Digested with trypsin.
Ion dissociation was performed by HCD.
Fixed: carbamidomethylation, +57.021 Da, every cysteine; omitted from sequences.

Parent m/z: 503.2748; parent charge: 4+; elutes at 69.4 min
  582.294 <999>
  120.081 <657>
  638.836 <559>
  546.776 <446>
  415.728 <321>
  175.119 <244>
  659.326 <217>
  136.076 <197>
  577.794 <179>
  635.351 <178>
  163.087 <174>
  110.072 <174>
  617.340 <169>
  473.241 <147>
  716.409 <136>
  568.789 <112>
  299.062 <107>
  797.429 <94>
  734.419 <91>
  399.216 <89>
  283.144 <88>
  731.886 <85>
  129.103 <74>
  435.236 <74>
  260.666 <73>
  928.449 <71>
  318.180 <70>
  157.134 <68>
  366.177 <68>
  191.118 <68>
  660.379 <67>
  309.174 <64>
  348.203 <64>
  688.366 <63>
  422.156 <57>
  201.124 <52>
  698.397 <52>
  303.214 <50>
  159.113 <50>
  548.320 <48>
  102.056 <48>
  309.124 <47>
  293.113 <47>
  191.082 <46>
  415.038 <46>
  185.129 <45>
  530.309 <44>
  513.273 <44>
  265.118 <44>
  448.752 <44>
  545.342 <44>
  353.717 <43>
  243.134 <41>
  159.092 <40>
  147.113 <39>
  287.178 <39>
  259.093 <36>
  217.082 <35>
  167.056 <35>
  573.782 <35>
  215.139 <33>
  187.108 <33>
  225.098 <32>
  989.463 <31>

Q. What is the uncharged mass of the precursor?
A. (m/z − 1.00728) × 4 = 2009.070 Da.

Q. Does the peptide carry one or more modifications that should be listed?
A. No, none to report.

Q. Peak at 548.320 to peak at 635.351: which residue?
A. Taking the difference yields 87.031, in agreement with serine (S), residue mass 87.032.

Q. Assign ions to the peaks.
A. 175.119: y1 +R, 287.178: y4^2 +RLE, 415.728: y6^2 +QE, 473.241: y7^2 +D, 546.776: y8^2 +F, 582.294: y9^2 +A, 638.836: y10^2 +L, 688.366: y11^2 +V, 731.886: y12^2 +S, 348.203: b3 +PLH, 435.236: b4 +S, 548.320: b5 +L, 635.351: b6 +S, 318.180: b6^2, 734.419: b7 +V, 797.429: b14^2, 928.449: y7-NH3, 573.782: y9-NH3^2, 530.309: b5-H2O, 617.340: b6-H2O, 309.174: b6-H2O^2, 716.409: b7-H2O, 157.134: internal LA-CO, 159.113: internal SV-CO, 185.129: internal LA, 187.108: internal SV, 201.124: internal SL, 215.139: internal LE-CO, 225.098: internal HS, 243.134: internal LE, 102.056: immonium E, 110.072: immonium H, 120.081: immonium F

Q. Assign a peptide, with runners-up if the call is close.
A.
1) PLHSLSVLAFDQERLER: 0.99

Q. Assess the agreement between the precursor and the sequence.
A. Theoretical m/z = 503.2746, thus error = +0.3 ppm.

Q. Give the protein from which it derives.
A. Coiled-coil and C2 domain-containing protein 1A (CC2D1A, Q6P1N0), residues 844 to 860.

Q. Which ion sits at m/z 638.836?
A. What appears at m/z 638.836 is y10^2, namely the last 10 residues (LAFDQERLER), charge 2+.

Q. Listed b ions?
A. b3, b4, b5, b6, b7 and b14.